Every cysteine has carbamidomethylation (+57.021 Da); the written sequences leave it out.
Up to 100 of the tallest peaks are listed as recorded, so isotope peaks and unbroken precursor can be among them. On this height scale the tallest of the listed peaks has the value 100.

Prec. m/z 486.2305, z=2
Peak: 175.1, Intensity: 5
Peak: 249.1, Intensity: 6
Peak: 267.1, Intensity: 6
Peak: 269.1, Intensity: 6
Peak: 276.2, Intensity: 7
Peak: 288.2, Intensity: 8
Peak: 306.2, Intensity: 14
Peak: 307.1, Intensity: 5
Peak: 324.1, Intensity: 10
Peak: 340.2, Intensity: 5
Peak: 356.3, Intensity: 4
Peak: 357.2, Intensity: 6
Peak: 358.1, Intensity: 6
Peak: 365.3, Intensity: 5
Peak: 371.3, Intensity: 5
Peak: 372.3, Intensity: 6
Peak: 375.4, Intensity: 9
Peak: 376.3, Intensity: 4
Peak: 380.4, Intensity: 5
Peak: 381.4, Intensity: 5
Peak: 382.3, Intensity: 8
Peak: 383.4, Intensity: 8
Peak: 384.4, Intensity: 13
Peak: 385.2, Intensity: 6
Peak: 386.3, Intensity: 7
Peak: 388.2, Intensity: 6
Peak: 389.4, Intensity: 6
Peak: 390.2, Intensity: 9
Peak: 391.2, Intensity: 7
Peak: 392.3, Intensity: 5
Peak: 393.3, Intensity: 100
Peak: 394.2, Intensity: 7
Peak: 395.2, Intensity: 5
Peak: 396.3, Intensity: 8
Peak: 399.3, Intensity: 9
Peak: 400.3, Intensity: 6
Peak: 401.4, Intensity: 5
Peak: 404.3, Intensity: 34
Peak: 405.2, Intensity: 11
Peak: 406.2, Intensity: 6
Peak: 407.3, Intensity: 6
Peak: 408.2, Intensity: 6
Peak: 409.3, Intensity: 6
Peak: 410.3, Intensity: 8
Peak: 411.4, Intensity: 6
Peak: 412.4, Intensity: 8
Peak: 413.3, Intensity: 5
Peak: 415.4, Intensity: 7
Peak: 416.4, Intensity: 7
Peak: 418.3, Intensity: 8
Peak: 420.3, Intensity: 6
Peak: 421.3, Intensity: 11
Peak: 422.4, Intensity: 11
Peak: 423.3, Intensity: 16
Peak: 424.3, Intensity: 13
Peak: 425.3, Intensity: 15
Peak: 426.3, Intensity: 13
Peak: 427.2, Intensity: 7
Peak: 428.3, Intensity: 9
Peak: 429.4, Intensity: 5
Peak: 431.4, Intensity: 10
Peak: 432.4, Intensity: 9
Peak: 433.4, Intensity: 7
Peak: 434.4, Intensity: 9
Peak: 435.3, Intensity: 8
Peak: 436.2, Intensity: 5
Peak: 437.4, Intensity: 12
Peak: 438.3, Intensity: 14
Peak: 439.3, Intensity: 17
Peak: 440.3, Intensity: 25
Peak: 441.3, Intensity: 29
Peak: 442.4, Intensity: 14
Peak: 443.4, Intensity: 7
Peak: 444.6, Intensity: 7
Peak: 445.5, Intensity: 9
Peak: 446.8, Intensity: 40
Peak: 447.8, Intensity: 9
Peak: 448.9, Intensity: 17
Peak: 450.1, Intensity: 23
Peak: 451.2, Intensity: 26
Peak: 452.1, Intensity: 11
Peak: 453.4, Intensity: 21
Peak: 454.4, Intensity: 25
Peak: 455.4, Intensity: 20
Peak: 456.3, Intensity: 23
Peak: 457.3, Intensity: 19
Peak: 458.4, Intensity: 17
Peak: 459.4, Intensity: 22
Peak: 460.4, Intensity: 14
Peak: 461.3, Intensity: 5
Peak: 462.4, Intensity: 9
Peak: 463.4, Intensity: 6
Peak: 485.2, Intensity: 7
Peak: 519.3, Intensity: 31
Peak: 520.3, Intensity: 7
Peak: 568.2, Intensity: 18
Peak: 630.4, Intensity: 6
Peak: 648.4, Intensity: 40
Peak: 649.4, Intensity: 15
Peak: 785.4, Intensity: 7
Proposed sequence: GEHEDKTR
Est. probability: 99%
Formula: C38H62N14O16
Precursor error: -0.4 ppm
Matched intensity: 26%
Backbone bonds with an ion: 6 of 7
From protein: Flagellar attachment zone protein 1 conserved domain-containing protein (C4B63_49g71, A0A2V2V4Z1)
Residues whose order the peaks leave open: G1-E2
Annotation: y1 (175.1), y2 (276.2), b3-H2O (306.2), b3 (324.1), y3-H2O (386.3), y6^2+ (393.3), y3 (404.3), y3 13C (405.2), y4 (519.3), y4 13C (520.3), b5 (568.2), y5-H2O (630.4), y5 (648.4), y5 13C (649.4), y6 (785.4)

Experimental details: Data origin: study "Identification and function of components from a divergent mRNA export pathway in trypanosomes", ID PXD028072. Taxon: Trypanosoma cruzi Dm28c. Experimental condition: strain: Dm28c; genotype: wild type. Protein digestion was performed with trypsin. Mass spectrometer: LTQ Orbitrap XL ETD. Fragment m/z values are accurate only to about 0.5.